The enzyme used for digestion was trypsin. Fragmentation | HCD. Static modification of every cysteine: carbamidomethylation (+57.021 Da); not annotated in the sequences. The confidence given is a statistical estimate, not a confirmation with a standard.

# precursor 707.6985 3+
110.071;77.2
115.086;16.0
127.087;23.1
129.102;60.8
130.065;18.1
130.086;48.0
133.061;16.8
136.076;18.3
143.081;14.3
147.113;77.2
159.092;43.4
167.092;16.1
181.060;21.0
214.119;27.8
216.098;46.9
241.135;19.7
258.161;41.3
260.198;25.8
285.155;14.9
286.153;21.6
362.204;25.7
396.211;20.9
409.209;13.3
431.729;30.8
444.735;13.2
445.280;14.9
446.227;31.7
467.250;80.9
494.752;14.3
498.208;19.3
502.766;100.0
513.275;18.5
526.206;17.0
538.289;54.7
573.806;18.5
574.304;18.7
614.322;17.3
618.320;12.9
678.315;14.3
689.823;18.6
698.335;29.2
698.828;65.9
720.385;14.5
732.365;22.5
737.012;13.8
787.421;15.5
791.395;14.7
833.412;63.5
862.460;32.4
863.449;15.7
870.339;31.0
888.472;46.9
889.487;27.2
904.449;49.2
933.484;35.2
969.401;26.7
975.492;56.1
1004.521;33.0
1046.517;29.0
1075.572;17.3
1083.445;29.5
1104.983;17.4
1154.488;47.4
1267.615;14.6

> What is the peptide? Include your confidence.
LAQQHAAAAAAAAAATNQQGSAK (firm)

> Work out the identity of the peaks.
110.071 imm(H)
115.086 internal-AA-CO
129.102 y1-H2O
130.086 y1-NH3
143.081 internal-AA
147.113 y1
214.119 internal-AAA
216.098 internal-TN
285.155 internal-AAAA
362.204 y4
396.211 b8 2+
431.729 b9 2+
467.250 b10 2+
502.766 b11 2+
538.289 b12 2+
573.806 b13 2+
574.304 b13 2+ isotope
618.320 y6
720.385 b7
732.365 y7
833.412 y8
862.460 b9
904.449 y9
933.484 b10
975.492 y10
1004.521 b11
1046.517 y11
1075.572 b12

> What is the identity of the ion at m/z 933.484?
The ion b10 gives the peak at m/z 933.484; it corresponds to the first 10 residues (LAQQHAAAAA), charge 1+.

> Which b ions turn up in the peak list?
b7, b8, b9, b10, b11, b12 and b13.

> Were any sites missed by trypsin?
It has none.